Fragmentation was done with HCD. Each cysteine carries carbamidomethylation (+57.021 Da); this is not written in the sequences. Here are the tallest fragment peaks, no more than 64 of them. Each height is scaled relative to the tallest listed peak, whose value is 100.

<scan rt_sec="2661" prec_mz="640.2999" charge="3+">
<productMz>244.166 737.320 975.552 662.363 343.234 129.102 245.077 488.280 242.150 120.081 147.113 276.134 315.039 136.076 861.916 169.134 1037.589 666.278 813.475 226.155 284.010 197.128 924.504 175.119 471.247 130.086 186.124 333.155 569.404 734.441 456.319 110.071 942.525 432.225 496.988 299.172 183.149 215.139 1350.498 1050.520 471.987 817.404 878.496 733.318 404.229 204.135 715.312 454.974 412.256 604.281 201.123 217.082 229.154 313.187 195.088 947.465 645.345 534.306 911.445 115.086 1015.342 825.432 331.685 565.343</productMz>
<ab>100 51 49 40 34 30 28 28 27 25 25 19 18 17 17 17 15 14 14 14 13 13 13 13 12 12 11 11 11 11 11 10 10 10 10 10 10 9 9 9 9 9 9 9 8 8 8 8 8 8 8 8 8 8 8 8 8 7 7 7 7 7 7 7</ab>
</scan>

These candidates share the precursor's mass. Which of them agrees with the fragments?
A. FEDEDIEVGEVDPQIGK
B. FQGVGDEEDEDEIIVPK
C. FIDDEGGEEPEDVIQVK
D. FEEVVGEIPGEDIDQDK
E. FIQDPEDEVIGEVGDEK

Option B.

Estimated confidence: 99%
Peaks accounted for: 147.113 = y1 | 244.166 = y2 | 343.234 = y3 | 456.319 = y4 | 569.404 = y5 | 813.475 = y7 | 942.525 = y8 | 276.134 = b2 | 333.155 = b3 | 432.225 = b4 | 604.281 = b6 | 733.318 = b7 | 1350.498 = b12 | 129.102 = y1-18 | 130.086 = y1-17 | 226.155 = y2-18 | 924.504 = y8-18 | 715.312 = b7-18 | 404.229 = a4 | 471.247 = internal DEII | 120.081 = imm. F